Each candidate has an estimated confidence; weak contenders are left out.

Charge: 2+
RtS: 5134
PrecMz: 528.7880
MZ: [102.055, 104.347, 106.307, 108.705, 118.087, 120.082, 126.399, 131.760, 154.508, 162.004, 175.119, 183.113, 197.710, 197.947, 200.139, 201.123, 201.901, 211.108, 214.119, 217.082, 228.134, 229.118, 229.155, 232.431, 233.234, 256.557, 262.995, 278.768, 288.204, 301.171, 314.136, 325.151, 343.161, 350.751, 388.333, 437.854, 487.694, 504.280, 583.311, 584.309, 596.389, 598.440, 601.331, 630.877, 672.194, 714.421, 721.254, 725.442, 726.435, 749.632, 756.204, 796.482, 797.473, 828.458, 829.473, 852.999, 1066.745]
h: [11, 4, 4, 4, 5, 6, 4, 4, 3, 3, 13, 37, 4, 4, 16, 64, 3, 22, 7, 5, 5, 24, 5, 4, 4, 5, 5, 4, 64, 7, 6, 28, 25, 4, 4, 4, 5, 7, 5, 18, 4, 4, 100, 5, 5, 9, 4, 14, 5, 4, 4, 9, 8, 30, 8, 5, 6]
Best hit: EVNIPTDLR
How sure: 0.99
Close rivals: -
PTMs: none
Formula: C45H77N13O16
Error: +0.3 ppm
Bond coverage: 6 of 8
Source protein: B-cell scaffold protein with ankyrin repeats (BANK1, Q8NDB2)
Residues: 163-171
Neutral mass: 1055.561 Da
Stretches of unproven order: E1-V2, T6-D7
Annotated peaks:
* 102.055 = a(1)
* 175.119 = y(1)
* 200.139 = int(NI-CO)
* 201.123 = a(2)
* 211.108 = b(2)-H2O
* 214.119 = int(VN)
* 217.082 = int(TD)
* 228.134 = int(NI)
* 229.118 = b(2)
* 288.204 = y(2)
* 301.171 = y(5)++
* 314.136 = int(PTD)
* 325.151 = b(3)-H2O
* 343.161 = b(3)
* 504.280 = y(4)
* 584.309 = y(5)-NH3
* 601.331 = y(5)
* 714.421 = y(6)
* 828.458 = y(7)

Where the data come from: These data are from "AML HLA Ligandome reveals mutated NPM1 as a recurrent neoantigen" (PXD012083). Sample source (organism): Homo sapiens. Sample conditions: material: peripheral blood mononuclear cells; clinical group: acute myeloid leukemia; extract: HLA-bound peptides (immunoprecipitation). The spectra come from peptides that were not subjected to protease digestion. Fragmentation used: HCD.